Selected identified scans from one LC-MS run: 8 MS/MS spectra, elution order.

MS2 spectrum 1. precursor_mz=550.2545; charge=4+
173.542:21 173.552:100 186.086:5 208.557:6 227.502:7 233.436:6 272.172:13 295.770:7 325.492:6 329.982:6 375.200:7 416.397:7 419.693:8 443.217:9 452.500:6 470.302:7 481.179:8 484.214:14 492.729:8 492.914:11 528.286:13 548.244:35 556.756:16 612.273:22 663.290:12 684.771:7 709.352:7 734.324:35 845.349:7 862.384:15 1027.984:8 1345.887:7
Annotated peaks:
  375.200 y3+
  663.290 y5+
  734.324 y6+
  862.384 y7+
  419.693 b7++
  484.214 b8++
  548.244 b9++
  612.273 b10++
  845.349 y7-NH3+
Top hit: QRTHEDAEQQLQAC(cam)QAER - high, 90%
Modifications: carbamidomethylation on C14
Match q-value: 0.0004
Protein match: B-cell differentiation antigen CD72 (Cd72, P21855)
Protein positions: 175-192
Neutral mass: 2196.989 Da
Stretches of unproven order: Q1-A7, C14-Q15, A16-R18

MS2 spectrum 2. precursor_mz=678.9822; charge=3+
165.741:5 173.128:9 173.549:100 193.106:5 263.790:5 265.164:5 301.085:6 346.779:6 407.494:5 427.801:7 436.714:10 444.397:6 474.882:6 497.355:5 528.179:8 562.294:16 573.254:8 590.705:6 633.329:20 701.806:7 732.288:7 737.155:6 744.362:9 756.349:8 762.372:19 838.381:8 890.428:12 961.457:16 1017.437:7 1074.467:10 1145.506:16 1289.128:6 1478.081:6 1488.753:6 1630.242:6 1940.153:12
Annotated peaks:
  562.294 y5+
  633.329 y6+
  762.372 y7+
  890.428 y8+
  961.457 y9+
  1017.437 b9+
  1074.467 b10+
  1145.506 b11+
  573.254 b11++
  701.806 b13++
  436.714 y8-H2O++
Top hit: TEDRELSADGAQEATGTQR - high, 90%
Modifications: none
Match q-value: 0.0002
Protein match: Ubiquitin carboxyl-terminal hydrolase 8 (Usp8, Q80U87)
Protein positions: 529-547
Neutral mass: 2033.925 Da
Stretches of unproven order: T1-D9, T15-R19

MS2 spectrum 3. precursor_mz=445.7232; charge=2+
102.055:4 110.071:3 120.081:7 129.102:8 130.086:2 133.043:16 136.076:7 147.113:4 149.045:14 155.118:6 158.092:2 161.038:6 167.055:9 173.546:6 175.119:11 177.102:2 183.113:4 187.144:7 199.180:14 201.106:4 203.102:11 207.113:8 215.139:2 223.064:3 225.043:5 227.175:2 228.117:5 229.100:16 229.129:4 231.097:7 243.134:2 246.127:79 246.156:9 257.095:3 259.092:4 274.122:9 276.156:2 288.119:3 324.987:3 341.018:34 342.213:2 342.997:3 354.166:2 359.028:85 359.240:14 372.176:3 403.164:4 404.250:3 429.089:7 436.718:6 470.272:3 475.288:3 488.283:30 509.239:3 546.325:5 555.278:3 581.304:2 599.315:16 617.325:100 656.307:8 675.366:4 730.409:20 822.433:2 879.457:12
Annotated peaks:
  175.119 y1+
  246.156 y2+
  359.240 y3+
  488.283 y4+
  617.325 y5+
  730.409 y6+
  274.122 b2+
  403.164 b3+
  158.092 y1-NH3+
  229.129 y2-NH3+
  342.213 y3-NH3+
  470.272 y4-H2O+
  599.315 y5-H2O+
  133.043 a1+
  246.127 a2+
  436.718 p-H2O++
  215.139 int. LE-CO
  231.097 int. EE-CO
  243.134 int. LE
  259.092 int. EE
  354.166 int. LEE-H2O
  372.176 int. LEE
  102.055 imm(E)
Top hit: C(cam)LEELAR - very high, 99%
Modifications: carbamidomethylation on C1
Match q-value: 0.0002
Protein match: E3 ubiquitin-protein ligase RNF213 (Rnf213, E9Q555)
Protein positions: 1380-1386
Neutral mass: 889.432 Da
Stretches of unproven order: none
Likely interfering peptide: IITEGFEAAKEK (3+), giving y1+ 147.113, b2+ 227.175, y2+ 276.156, y3+ 404.250, y4+ 475.288, y5+ 546.325, y6+ 675.366, y7+ 822.433, y8+ 879.457

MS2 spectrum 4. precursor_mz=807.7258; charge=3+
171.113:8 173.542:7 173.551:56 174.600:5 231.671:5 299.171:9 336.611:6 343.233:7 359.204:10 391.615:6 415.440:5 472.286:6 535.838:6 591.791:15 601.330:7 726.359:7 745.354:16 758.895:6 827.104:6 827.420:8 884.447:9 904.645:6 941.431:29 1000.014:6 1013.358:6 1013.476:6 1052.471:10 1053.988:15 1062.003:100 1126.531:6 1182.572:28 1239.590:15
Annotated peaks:
  359.204 y3+
  472.286 y4+
  601.330 y5+
  827.420 y7+
  884.447 y8+
  1182.572 y11+
  591.791 y11++
  1013.476 y19++
  1062.003 y20++
  171.113 b2+
  299.171 b3+
  1239.590 b12+
Top hit: GLQPALDRSEGDPSNGPEELPSR - high, 90%
Modifications: none
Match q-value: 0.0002
Protein match: Raftlin (Rftn1, Q6A0D4)
Protein positions: 255-277
Neutral mass: 2420.156 Da
Stretches of unproven order: G1-L2, A5-D12, P13-N15, P17-E18, P21-R23

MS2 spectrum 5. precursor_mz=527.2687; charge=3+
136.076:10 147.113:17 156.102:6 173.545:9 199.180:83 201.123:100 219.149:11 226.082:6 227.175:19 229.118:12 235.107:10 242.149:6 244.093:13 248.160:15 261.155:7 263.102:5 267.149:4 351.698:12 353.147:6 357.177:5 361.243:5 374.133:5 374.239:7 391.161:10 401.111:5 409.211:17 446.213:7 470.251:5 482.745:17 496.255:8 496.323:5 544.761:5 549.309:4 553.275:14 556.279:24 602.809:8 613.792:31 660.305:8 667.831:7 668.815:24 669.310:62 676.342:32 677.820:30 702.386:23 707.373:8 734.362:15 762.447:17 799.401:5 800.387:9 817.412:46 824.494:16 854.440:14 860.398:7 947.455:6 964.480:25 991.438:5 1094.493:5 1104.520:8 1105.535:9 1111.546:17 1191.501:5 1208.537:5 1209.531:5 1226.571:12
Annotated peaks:
  147.113 y1+
  248.160 y2+
  361.243 y3+
  707.373 y6+
  854.440 y7+
  496.255 y8++
  1105.535 y9+
  553.275 y9++
  602.809 y10++
  676.342 y11++
  229.118 b2+
  544.761 b9++
  667.831 y11-NH3++
  201.123 a2+
Top hit: DIFVNHFNTMITK - very high, 99%
Modifications: none
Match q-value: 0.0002
Protein match: Sterile alpha motif domain-containing protein 9-like (Samd9l, Q69Z37)
Protein positions: 254-266
Neutral mass: 1578.784 Da
Stretches of unproven order: D1-I2, N8-T9

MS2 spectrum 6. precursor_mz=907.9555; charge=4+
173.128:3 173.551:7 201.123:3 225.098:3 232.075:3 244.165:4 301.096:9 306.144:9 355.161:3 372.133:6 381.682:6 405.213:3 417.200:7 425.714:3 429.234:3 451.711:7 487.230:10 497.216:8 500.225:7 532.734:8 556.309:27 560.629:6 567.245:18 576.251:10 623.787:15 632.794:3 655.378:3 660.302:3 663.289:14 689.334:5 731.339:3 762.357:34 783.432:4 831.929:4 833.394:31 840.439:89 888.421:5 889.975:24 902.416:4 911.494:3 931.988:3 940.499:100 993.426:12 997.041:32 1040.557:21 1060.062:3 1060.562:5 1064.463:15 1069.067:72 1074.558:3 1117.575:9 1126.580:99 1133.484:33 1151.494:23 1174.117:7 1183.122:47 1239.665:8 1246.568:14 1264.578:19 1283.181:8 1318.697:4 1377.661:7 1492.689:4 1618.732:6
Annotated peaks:
  840.439 y14++
  560.629 y14+++
  889.975 y15++
  940.499 y16++
  997.041 y17++
  1040.557 y18++
  1069.067 y19++
  1126.580 y20++
  1183.122 y21++
  1239.665 y22++
  1283.181 y23++
  1318.697 y24++
  225.098 b2+
  500.225 b4+
  663.289 b5+
  762.357 b6+
  381.682 b6++
  833.394 b7+
  417.200 b7++
  993.426 b8+
  497.216 b8++
  1064.463 b9+
  532.734 b9++
  1151.494 b10+
  576.251 b10++
  1264.578 b11+
  632.794 b11++
  1377.661 b12+
  689.334 b12++
  1492.689 b13+
  831.929 y14-NH3++
  931.988 y16-NH3++
  1060.062 y19-H2O++
  1060.562 y19-NH3++
  1117.575 y20-H2O++
  1174.117 y21-H2O++
  1133.484 b10-H2O+
  567.245 b10-H2O++
  1246.568 b11-H2O+
  623.787 b11-H2O++
  1618.732 b15-H2O+
  173.128 int. SL-CO
  201.123 int. SL
  232.075 int. AC(cam)
  429.234 int. SLLD
Top hit: HSFQYVAC(cam)ASLLDGSITVPSFHSQQVNRPQVR - very high, 99%
Modifications: carbamidomethylation on C8
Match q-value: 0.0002
Protein match: Cis-aconitate decarboxylase (Acod1, P54987)
Protein positions: 333-364
Neutral mass: 3627.793 Da
Stretches of unproven order: H1-S2, F3-Q4, P19-R32

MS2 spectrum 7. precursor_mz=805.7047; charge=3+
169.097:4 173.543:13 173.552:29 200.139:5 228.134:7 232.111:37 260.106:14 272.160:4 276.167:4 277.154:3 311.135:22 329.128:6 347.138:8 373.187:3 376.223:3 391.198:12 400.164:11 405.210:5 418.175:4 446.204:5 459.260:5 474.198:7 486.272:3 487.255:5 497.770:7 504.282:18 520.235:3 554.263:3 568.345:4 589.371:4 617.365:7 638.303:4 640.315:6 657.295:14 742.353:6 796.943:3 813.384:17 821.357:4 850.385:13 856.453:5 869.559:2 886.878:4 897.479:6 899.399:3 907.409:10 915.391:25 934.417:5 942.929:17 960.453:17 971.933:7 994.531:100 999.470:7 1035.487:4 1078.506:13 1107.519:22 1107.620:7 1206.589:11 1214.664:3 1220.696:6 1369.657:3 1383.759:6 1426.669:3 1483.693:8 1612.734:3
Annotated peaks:
  276.167 y2+
  405.210 y3+
  520.235 y4+
  657.295 y5+
  813.384 y7+
  960.453 y8+
  1107.519 y9+
  554.263 y9++
  1206.589 y10+
  1369.657 y11+
  1426.669 y12+
  1483.693 y13+
  742.353 y13++
  1612.734 y14+
  850.385 y15++
  907.409 y16++
  942.929 y17++
  999.470 y18++
  1078.506 y20++
  260.106 b2+
  347.138 b3+
  418.175 b4+
  934.417 y17-NH3++
  329.128 b3-H2O+
  400.164 b4-H2O+
  915.391 b9-NH3+
  232.111 a2+
  272.160 int. SAL
Top hit: C(cam)VSALANSEGGYVFFGVHDETR - very high, 99%
Modifications: carbamidomethylation on C1
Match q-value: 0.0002
Neutral mass: 2414.092 Da
Stretches of unproven order: C1-V2, G16-V17, T21-R22

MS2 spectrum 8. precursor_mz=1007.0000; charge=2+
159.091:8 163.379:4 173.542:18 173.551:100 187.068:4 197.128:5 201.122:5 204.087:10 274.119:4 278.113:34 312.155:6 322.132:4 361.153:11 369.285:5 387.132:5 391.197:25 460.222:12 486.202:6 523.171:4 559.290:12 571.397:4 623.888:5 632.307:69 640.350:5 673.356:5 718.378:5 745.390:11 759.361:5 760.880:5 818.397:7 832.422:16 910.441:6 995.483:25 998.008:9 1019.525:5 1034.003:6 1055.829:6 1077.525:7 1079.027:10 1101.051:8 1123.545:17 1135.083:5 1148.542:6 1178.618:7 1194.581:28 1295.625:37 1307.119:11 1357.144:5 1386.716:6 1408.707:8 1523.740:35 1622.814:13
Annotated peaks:
  632.307 y5+
  745.390 y6+
  832.422 y7+
  995.483 y8+
  1123.545 y9+
  1194.581 y10+
  1295.625 y11+
  1408.707 y12+
  1523.740 y13+
  1622.814 y14+
  278.113 b2+
  391.197 b3+
  718.378 b6+
  201.122 int. SL
  387.132 int. PC(cam)E
  486.202 int. PC(cam)EV
Top hit: YNLVDLTAQYSLPC(cam)EVK - very high, 99%
Modifications: carbamidomethylation on C14
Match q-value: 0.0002
Protein match: Protein THEMIS2 (Themis2, Q91YX0)
Protein positions: 441-457
Neutral mass: 2011.985 Da
Stretches of unproven order: Y1-N2, P13-K17

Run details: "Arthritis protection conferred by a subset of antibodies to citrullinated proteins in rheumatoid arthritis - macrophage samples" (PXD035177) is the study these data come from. The material is from Mus musculus. Sample details: material: macrophage protein extract; treatment: LPS stimulation overnight; dose: 500 ng/ml LPS; extract: immunoprecipitation with biotinylated monoclonal antibody. Protein digestion was performed with trypsin. Recorded with HCD fragmentation (instrument: Orbitrap Fusion Lumos).